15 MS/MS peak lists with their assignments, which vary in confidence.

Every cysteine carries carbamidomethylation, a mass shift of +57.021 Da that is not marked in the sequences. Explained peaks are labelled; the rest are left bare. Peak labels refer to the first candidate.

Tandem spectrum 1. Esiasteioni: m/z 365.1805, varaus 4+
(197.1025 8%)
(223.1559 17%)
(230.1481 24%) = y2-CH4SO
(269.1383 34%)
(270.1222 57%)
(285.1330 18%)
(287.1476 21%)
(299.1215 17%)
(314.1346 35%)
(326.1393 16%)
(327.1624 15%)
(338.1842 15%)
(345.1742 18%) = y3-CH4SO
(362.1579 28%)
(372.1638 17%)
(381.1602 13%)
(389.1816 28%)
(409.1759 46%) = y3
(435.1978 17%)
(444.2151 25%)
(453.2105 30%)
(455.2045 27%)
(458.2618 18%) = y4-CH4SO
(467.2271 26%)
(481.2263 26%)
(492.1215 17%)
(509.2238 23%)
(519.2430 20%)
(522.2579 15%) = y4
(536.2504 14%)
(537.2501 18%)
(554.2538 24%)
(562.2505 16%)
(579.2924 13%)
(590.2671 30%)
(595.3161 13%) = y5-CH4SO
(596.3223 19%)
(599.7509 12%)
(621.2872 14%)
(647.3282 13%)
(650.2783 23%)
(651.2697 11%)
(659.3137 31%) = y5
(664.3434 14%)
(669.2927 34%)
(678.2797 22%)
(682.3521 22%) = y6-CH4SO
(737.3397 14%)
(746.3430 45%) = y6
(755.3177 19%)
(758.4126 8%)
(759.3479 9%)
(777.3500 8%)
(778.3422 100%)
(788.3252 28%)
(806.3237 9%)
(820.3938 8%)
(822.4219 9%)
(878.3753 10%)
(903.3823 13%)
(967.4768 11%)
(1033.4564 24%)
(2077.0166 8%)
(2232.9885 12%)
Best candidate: LQWFHSHLDM(ox)K (fairly high, 90%)
Formula: C67H96N18O17S; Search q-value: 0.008; Measured neutral mass: 1456.693 Da

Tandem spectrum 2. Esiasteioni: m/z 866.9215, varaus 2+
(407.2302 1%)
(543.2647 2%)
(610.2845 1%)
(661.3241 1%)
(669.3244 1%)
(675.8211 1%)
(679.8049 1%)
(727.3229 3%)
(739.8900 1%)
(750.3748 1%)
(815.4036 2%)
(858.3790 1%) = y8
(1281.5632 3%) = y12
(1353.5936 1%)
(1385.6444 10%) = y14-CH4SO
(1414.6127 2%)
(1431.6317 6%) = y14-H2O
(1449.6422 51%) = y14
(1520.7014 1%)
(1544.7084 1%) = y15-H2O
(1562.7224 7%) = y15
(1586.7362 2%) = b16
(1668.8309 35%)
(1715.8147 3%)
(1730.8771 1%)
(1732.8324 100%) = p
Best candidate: GLIPAGTQHSM(ox)M(ox)ATTGK (fairly high, 90%)
Formula: C71H121N21O25S2; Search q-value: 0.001; Measured neutral mass: 1731.828 Da

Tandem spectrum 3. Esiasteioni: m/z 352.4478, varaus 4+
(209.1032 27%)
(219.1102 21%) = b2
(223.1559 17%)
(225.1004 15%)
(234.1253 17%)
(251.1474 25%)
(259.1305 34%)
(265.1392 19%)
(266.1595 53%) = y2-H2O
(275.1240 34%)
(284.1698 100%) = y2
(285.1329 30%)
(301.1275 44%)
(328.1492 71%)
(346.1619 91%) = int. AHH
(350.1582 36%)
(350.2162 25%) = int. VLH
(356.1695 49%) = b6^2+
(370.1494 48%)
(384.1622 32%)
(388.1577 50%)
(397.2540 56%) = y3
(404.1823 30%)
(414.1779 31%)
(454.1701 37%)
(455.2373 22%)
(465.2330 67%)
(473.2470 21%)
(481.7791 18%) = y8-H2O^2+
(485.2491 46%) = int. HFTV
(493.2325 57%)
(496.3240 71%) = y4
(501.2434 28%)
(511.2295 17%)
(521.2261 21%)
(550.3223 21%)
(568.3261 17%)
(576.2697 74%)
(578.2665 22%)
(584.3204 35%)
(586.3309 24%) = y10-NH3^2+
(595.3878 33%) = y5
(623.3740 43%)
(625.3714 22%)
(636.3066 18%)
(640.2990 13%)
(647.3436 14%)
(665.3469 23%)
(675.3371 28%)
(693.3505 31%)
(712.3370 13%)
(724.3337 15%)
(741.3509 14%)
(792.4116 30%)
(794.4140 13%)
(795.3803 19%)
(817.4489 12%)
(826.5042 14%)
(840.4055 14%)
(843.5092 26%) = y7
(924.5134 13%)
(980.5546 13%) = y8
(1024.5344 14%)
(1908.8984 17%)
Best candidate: AFAHHFTVVLHK (high, 99%)
Formula: C68H99N19O14; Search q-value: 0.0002; Measured neutral mass: 1405.762 Da

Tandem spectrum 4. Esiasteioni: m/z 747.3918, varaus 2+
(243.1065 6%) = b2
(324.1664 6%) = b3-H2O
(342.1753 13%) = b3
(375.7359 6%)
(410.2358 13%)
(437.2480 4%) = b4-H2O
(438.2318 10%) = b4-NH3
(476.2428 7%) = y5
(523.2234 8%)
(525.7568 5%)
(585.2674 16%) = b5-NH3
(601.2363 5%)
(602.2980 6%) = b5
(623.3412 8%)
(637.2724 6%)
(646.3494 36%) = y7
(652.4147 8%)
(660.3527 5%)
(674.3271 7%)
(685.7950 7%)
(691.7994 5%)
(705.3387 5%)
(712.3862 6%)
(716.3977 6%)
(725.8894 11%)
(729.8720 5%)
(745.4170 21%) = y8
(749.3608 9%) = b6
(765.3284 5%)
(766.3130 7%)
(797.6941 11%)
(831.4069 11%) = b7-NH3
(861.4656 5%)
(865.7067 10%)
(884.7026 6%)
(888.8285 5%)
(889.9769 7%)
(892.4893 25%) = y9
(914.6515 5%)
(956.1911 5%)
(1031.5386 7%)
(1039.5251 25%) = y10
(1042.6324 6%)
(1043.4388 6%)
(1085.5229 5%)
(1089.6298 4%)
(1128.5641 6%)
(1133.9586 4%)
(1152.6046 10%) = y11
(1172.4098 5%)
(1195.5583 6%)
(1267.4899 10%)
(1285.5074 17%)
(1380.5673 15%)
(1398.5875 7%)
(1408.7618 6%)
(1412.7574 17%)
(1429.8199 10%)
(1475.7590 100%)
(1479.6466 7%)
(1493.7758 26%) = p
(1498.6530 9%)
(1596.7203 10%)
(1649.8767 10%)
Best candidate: QNVIM(ox)FVGLQGSGK (high, 99%)
Formula: C65H108N18O20S; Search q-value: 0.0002; Measured neutral mass: 1492.769 Da

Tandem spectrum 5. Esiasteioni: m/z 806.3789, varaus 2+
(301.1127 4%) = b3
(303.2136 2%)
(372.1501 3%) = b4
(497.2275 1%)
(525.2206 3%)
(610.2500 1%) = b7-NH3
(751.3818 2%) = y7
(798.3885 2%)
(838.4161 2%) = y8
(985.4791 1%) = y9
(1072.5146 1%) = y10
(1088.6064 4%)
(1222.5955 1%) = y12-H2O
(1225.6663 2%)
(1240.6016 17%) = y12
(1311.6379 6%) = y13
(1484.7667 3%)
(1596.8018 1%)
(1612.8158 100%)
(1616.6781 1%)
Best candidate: DANAPASFSSSSTLEK (fairly high, 90%)
Formula: C67H106N18O28; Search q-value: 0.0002; Measured neutral mass: 1610.743 Da

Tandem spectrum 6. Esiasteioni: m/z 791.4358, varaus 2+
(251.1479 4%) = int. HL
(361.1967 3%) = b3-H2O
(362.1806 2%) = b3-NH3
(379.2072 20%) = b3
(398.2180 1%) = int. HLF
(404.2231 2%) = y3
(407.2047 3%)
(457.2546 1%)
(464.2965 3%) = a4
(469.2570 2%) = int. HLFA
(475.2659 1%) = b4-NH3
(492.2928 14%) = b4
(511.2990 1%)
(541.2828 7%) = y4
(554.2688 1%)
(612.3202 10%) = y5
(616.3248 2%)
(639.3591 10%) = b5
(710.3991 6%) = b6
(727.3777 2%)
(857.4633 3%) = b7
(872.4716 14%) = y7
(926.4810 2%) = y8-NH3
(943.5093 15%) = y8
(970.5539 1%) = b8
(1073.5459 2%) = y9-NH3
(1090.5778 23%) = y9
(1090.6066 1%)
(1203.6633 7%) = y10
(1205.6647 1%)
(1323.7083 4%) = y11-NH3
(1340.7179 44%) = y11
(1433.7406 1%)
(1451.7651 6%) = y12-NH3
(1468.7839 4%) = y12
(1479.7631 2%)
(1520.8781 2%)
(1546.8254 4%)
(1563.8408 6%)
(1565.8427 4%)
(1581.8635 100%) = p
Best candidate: LQHLFAFLAHTQR (high, 99%)
Formula: C74H112N22O17; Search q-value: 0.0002; Measured neutral mass: 1580.857 Da

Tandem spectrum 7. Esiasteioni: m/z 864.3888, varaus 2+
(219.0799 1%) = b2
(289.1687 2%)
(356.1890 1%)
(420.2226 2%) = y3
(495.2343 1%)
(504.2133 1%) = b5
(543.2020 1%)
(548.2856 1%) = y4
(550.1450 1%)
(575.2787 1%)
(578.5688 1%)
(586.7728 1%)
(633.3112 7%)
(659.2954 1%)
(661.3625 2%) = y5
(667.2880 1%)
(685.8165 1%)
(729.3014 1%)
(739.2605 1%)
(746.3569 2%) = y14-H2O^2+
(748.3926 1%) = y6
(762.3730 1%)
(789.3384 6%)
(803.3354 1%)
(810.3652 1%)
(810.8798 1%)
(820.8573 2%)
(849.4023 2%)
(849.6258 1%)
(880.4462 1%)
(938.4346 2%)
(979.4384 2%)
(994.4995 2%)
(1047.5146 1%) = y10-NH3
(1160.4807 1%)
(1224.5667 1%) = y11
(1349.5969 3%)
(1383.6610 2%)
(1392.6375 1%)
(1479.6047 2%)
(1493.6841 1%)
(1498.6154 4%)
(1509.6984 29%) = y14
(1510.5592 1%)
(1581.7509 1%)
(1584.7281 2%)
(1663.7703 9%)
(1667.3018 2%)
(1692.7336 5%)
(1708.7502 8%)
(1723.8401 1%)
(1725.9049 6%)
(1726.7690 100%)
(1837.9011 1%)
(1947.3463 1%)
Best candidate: M(ox)APSTCASTGSLQWSK (fairly high, 90%)
Formula: C71H114N20O26S2; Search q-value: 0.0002; Measured neutral mass: 1726.763 Da

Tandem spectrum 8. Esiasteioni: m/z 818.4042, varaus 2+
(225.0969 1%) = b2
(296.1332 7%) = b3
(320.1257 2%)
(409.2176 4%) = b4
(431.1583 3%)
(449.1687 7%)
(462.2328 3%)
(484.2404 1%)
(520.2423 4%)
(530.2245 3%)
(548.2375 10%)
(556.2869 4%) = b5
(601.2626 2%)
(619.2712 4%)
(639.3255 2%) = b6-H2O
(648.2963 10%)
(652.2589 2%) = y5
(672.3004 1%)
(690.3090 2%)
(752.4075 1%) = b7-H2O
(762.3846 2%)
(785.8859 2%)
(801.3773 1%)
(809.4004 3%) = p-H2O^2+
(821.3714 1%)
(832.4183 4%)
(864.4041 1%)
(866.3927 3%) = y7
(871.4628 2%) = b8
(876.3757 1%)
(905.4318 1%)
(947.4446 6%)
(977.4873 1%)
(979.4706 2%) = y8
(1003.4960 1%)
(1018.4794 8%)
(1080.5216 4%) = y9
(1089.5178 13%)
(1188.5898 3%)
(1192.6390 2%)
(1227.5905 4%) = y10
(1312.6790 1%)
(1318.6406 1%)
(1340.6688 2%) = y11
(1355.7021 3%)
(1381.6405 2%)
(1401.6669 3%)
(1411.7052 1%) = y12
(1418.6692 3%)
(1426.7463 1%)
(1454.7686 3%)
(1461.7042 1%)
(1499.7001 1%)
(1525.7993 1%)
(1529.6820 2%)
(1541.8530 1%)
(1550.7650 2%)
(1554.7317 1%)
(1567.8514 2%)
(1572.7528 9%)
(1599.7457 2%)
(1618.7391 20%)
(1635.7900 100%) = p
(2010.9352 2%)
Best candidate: SHAIFTITIECSEK (fairly high, 90%)
Formula: C71H114N18O24S; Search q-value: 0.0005; Measured neutral mass: 1634.794 Da

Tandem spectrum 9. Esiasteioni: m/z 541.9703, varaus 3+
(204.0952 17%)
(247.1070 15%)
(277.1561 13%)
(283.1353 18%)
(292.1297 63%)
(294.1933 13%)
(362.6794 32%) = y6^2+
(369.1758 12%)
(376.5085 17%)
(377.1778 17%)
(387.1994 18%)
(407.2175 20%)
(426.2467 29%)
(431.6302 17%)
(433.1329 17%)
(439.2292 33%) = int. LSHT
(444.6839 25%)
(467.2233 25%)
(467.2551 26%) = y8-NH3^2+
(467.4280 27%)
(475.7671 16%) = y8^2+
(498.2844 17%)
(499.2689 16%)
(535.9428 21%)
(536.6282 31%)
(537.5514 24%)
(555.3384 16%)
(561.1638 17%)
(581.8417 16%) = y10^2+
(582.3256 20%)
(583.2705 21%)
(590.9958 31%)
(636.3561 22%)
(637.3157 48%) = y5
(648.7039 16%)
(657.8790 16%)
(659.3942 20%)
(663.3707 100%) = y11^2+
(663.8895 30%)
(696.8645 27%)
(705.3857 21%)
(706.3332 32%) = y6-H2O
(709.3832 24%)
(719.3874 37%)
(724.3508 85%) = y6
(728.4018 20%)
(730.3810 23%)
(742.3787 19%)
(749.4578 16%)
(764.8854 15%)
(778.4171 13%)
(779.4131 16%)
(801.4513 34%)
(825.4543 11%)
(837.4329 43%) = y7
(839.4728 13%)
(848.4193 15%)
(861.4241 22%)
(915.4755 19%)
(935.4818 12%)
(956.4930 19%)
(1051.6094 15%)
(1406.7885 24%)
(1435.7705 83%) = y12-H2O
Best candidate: GLQYLVLLSHTHSR (fairly high, 90%)
Formula: C73H118N22O20; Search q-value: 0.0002; Measured neutral mass: 1622.889 Da

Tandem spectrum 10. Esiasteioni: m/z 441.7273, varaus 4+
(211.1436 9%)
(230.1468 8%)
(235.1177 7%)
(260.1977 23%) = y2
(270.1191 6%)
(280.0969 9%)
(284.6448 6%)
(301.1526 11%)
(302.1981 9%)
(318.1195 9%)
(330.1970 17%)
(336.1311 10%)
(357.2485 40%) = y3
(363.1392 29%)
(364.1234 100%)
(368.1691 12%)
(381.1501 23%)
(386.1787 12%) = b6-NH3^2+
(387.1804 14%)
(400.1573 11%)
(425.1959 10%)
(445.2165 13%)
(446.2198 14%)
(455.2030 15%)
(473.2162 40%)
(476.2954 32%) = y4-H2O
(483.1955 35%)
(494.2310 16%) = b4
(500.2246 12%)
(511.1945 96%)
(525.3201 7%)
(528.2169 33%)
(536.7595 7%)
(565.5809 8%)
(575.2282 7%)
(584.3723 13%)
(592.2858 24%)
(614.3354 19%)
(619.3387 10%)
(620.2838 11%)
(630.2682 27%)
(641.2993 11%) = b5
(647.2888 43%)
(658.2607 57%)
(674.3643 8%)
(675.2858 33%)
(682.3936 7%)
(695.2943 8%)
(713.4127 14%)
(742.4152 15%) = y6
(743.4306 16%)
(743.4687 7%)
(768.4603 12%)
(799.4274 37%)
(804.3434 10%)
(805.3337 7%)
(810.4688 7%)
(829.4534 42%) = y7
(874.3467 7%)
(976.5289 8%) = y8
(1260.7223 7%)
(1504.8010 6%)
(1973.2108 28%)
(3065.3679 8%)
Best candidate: IQDHFFFSTFHPLK (fairly high, 90%)
Formula: C87H118N20O20; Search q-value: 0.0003; Measured neutral mass: 1762.880 Da

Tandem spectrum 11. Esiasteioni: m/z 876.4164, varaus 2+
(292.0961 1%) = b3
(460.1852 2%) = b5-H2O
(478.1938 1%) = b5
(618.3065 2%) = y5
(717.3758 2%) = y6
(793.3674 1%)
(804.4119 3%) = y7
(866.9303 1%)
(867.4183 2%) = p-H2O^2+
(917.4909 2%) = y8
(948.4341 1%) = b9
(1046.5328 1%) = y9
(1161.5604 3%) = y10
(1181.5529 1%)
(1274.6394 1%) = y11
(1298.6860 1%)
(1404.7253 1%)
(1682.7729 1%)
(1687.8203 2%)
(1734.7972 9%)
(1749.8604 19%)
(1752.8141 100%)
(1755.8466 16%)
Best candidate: M(ox)GSSVIDEISVEEVNK (fairly high, 90%)
Formula: C72H122N18O30S; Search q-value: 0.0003; Measured neutral mass: 1750.818 Da

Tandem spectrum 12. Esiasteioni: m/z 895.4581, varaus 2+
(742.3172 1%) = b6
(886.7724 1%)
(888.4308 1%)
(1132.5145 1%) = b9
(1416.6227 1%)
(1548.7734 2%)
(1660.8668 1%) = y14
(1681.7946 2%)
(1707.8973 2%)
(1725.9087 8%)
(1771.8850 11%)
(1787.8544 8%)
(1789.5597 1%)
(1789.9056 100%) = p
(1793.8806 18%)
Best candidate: EIM(ox)SQHNIYVDALLK (low, 60%)
Measured neutral mass: 1788.902 Da

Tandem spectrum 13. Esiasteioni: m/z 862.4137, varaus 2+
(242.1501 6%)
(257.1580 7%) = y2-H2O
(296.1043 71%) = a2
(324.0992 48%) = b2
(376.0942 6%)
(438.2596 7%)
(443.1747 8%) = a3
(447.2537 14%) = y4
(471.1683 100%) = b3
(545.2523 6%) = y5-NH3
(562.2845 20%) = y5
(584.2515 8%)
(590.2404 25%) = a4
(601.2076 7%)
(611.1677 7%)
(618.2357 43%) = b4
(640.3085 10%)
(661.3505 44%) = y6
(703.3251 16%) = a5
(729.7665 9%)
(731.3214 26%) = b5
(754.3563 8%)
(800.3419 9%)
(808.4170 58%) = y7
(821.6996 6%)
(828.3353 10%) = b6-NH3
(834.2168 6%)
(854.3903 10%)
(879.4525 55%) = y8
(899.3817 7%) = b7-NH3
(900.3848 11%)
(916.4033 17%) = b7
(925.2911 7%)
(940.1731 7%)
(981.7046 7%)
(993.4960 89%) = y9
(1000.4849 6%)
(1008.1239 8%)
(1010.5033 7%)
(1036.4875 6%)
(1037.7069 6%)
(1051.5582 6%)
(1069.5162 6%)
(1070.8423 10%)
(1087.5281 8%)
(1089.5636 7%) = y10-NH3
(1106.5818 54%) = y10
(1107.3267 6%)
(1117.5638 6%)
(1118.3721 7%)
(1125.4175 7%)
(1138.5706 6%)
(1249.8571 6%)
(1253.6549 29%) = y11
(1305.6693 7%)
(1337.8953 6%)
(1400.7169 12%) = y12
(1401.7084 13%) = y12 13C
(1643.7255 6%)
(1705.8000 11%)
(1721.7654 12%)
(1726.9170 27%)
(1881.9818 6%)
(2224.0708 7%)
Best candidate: CYFFLNAFVDTAQK (high, 99%)
Formula: C81H114N18O22S; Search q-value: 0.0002; Measured neutral mass: 1722.813 Da

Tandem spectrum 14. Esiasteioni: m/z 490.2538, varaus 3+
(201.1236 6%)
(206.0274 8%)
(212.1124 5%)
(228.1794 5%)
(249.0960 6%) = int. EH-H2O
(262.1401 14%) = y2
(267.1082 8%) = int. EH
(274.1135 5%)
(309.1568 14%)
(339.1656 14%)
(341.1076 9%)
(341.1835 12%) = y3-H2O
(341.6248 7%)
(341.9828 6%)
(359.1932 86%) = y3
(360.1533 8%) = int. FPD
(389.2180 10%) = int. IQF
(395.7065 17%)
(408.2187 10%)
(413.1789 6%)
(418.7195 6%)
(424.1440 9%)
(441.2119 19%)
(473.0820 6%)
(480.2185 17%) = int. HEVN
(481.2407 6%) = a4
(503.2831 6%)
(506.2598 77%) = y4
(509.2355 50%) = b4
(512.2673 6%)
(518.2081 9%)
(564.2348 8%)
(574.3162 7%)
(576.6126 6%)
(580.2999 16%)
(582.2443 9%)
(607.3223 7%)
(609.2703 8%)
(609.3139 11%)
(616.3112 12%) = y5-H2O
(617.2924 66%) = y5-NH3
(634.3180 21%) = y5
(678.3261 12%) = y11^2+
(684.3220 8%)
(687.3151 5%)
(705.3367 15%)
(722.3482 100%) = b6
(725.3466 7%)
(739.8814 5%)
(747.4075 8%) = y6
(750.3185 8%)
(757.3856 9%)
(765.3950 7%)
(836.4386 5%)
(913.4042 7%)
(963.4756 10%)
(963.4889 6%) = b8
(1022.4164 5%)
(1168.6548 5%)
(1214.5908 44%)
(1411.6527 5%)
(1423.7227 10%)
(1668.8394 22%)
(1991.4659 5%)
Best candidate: LEHEVNIQFPDK (high, 99%)
Formula: C66H101N17O21; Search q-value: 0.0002; Measured neutral mass: 1467.740 Da

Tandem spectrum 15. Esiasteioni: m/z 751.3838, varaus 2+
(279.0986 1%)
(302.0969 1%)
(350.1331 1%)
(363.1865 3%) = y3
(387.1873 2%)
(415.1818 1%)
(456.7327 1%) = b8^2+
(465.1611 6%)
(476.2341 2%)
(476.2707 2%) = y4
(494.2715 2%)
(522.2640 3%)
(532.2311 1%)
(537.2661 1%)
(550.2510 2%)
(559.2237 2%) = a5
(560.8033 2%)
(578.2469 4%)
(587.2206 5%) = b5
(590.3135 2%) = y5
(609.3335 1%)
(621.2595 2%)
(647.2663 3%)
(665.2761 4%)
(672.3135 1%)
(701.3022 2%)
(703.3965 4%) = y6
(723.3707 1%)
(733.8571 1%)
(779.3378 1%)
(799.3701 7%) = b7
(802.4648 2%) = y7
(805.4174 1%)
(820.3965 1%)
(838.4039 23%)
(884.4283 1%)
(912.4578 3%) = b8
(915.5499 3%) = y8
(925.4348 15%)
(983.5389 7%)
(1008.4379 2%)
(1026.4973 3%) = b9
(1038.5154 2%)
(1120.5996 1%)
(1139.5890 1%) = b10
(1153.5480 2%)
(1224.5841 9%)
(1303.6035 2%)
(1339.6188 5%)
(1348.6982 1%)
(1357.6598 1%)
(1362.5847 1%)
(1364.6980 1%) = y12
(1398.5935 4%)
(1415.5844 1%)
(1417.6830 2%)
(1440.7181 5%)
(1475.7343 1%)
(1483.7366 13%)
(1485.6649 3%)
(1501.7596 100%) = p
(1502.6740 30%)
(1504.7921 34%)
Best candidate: HGDNYLVLNLSEK (fairly high, 90%)
Formula: C66H104N18O22; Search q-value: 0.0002; Measured neutral mass: 1500.753 Da

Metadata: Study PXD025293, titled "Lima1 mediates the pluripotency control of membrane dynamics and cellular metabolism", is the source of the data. The analysed material came from Mus musculus. The study examines the role of Lima1 in mouse embryos and pluripotent stem cells, including its control by the naive pluripotency circuit and its function in membrane blebbing and mitochondrial energetics. This proteomics dataset identifies potential Lima1 interactors by proximity-dependent biotinylation followed by enrichment of biotinylated peptides. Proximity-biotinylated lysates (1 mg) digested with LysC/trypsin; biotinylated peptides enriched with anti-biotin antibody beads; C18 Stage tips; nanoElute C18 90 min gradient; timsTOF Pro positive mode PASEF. Protein digestion was performed with trypsin. Measured on timsTOF Pro. Charge deconvolution was applied to those fragments whose charge was readable.